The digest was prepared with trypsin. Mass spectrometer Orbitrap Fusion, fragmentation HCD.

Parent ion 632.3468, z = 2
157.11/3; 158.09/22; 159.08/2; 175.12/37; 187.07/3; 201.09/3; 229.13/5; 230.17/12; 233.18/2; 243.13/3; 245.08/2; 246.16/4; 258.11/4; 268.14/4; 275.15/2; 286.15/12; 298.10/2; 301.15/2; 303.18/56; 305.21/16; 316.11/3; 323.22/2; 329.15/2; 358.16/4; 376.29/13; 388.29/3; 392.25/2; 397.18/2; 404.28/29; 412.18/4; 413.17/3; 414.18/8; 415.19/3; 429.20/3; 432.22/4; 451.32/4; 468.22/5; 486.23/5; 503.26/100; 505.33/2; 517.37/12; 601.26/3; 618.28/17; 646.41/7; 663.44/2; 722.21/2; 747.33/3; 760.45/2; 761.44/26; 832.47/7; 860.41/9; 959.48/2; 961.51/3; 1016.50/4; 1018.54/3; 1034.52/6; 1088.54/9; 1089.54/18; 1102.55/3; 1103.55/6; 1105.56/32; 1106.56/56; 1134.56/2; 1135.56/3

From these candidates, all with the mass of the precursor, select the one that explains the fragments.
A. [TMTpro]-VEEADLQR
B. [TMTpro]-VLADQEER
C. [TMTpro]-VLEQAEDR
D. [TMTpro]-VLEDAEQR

Option D, [TMTpro]-VLEDAEQR. In terms of matched b and y ions, the counts are 5 for A, 5 for B, 7 for C and 13 for D.

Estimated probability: 99%
Fragment ions:
y1-H2O 157.11
y1-NH3 158.09
int. DA-CO 159.08
y1 175.12
int. DA 187.07
int. AE 201.09
int. LE 243.13
int. ED 245.08
int. EQ 258.11
y2-NH3 286.15
int. EDA-H2O 298.10
y2 303.18
whole tag 305.21
int. EDA 316.11
int. AEQ 329.15
int. LED 358.16
a1 376.29
b1 404.28
y3-NH3 415.19
int. LEDA 429.20
y3 432.22
y4-NH3 486.23
y4 503.26
b2 517.37
y5-NH3 601.26
y5 618.28
b3 646.41
y6 747.33
b4 761.44
b5 832.47
y7 860.41
b6 961.51